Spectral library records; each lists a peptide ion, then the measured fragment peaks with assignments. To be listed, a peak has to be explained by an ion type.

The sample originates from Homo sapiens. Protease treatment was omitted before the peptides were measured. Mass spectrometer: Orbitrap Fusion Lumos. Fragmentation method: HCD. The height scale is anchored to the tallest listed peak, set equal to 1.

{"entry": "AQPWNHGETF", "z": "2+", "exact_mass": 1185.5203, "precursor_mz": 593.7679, "peaks": [[110.071,0.05,"imm(H)"],[120.081,0.23,"imm(F)"],[166.086,0.29,"y(1)"],[172.108,0.05,"a(2)"],[183.076,0.35,"b(2)-NH3"],[187.071,0.09,"internal GE"],[200.103,0.36,"b(2)"],[226.118,0.05,"internal QP"],[231.098,0.19,"internal ET"],[267.134,0.11,"y(2)"],[485.216,0.08,"y(8)-H2O++"],[494.220,0.36,"y(8)++"],[535.242,0.06,"internal PWNH"],[590.258,0.14,"y(5)"],[704.303,0.14,"y(6)"],[721.304,0.17,"internal PWNHGE"],[890.379,0.08,"y(7)"],[969.422,0.09,"y(8)-H2O"],[987.433,1.00,"y(8)"]]}
Reliability: firm

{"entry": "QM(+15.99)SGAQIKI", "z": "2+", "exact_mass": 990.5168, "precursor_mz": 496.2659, "peaks": [[132.102,0.13,"y(1)"],[200.103,0.05,"internal AQ"],[242.186,0.21,"y(2)-H2O"],[243.170,0.14,"y(2)-NH3"],[257.124,0.08,"internal GAQ"],[258.091,0.06,"b(2)-H2O"],[259.075,0.51,"b(2)-NH3"],[260.197,0.94,"y(2)"],[276.101,0.14,"b(2)"],[344.156,0.25,"internal SGAQ"],[346.107,0.13,"b(3)-NH3"],[349.714,0.06,"y(7)-H2O++"],[373.281,0.20,"y(3)"],[403.128,0.39,"b(4)-NH3"],[430.718,0.20,"b(8)++"],[473.181,0.11,"b(5)-H2O"],[474.165,0.39,"b(5)-NH3"],[483.328,0.06,"y(4)-H2O"],[484.312,0.09,"y(4)-NH3"],[487.260,0.81,"precursor-H2O++"],[491.191,0.12,"b(5)"],[501.340,0.13,"y(4)"],[572.377,0.14,"y(5)"],[601.240,0.64,"b(6)-H2O"],[619.251,0.12,"b(6)"],[629.398,0.30,"y(6)"],[698.419,0.10,"y(7)-H2O"],[714.324,0.58,"b(7)-H2O"],[716.430,1.00,"y(7)"],[732.332,0.07,"b(7)"],[863.465,0.08,"y(8)"]]}
Reliability: firm

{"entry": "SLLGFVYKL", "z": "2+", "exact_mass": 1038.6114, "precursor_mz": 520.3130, "peaks": [[120.081,0.12,"imm(F)"],[132.102,0.05,"y(1)"],[136.076,0.06,"imm(Y)"],[143.118,0.03,"internal LG-CO"],[171.113,0.02,"internal LG"],[173.128,1.00,"a(2)"],[199.180,0.13,"internal LL-CO"],[201.123,0.41,"b(2)"],[205.097,0.03,"internal GF"],[227.175,0.09,"internal LL"],[247.144,0.02,"internal FV"],[260.197,0.19,"y(2)"],[292.165,0.22,"internal YK"],[304.165,0.13,"internal GFV"],[314.208,0.03,"b(3)"],[318.180,0.06,"internal LGF"],[335.202,0.02,"y(5)++"],[417.249,0.06,"internal LGFV"],[423.260,0.19,"y(3)"],[467.227,0.06,"internal GFVY"],[522.326,0.07,"y(4)"],[669.395,0.08,"y(5)"],[726.418,0.45,"y(6)"],[839.502,0.47,"y(7)"]]}
Reliability: firm

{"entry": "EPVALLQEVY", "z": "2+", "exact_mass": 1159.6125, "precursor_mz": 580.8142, "peaks": [[136.076,0.42,"imm(Y)"],[182.081,1.00,"y(1)"],[185.129,0.07,"internal AL"],[197.129,0.08,"internal PV"],[199.180,0.07,"internal LL-CO"],[201.123,0.09,"internal EV-CO"],[209.093,0.07,"b(2)-H2O"],[227.103,0.05,"b(2)"],[227.176,0.07,"internal LL"],[229.118,0.07,"internal EV"],[242.149,0.14,"internal LQ"],[258.108,0.16,"internal QE"],[268.165,0.08,"internal PVA"],[281.149,0.14,"y(2)"],[308.162,0.05,"b(3)-H2O"],[326.171,0.05,"b(3)"],[371.193,0.13,"internal LQE"],[379.197,0.54,"b(4)-H2O"],[381.249,0.11,"internal PVAL"],[397.208,0.05,"b(4)"],[426.272,0.06,"internal ALLQ"],[482.297,0.06,"a(5)"],[484.277,0.07,"internal LLQE"],[492.281,0.65,"b(5)-H2O"],[494.335,0.09,"internal PVALL"],[510.292,0.36,"b(5)"],[595.382,0.07,"a(6)"],[605.367,0.28,"b(6)-H2O"],[622.394,0.10,"internal PVALLQ"],[623.376,0.44,"b(6)"],[751.436,0.49,"b(7)"],[862.469,0.15,"b(8)-H2O"],[880.481,0.71,"b(8)"],[979.546,0.08,"b(9)"]]}
Reliability: firm